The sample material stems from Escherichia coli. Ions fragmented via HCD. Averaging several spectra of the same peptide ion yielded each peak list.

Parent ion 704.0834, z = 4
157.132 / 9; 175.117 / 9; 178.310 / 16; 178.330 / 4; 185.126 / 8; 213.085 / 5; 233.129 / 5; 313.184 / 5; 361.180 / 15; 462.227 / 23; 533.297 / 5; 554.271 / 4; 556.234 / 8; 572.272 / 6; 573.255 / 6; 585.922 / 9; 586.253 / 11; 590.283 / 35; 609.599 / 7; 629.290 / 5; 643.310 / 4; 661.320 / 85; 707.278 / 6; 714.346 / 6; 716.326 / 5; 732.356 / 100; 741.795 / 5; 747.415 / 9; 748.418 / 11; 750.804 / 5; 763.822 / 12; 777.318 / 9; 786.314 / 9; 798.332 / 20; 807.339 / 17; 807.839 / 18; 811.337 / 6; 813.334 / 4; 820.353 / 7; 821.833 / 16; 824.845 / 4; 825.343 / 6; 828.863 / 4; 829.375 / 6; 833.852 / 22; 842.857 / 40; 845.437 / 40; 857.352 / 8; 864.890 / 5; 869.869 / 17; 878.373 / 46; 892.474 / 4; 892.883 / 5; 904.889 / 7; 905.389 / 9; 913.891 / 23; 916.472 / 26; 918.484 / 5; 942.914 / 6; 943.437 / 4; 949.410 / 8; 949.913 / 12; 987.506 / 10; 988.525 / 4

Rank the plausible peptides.
LAQM(ox)QQLSHQDDDSAAAAALAAQTGER (confidence 99%)

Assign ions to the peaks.
732.356 is y7, 661.320 is y6, 878.373 is b16^2+, 842.857 is b15^2+, 845.437 is y8, 590.283 is y5, 913.891 is b17^2+, 462.227 is y4, 833.852 is b15-H2O^2+, 798.332 is b14-H2O^2+, 807.839 is b14^2+ isotope, 869.869 is b16-NH3^2+, 807.339 is b14^2+, 361.180 is y3, 949.913 is b18^2+ isotope, 763.822 is b13^2+, 987.506 is y10, 175.117 is y1, 157.132 is a2, 905.389 is b17-H2O^2+ isotope, 185.126 is b2, 949.410 is b18^2+, 904.889 is b17-H2O^2+, 573.255 is y5-NH3, 572.272 is y5-H2O, 714.346 is y7-H2O, 313.184 is b3, 716.326 is b6, 988.525 is y10 isotope, 643.310 is y6-H2O

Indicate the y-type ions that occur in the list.
y1, y3, y4, y5, y6, y7, y8 and y10.

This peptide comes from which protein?
Protein translocase subunit SecA (secA, P10408), residues 851 to 877.

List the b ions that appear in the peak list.
b2, b3, b6, b13, b14, b15, b16, b17 and b18.

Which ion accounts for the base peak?
The ion observed at m/z 732.356 is y7. It represents the last 7 residues (AAQTGER), charge 1+.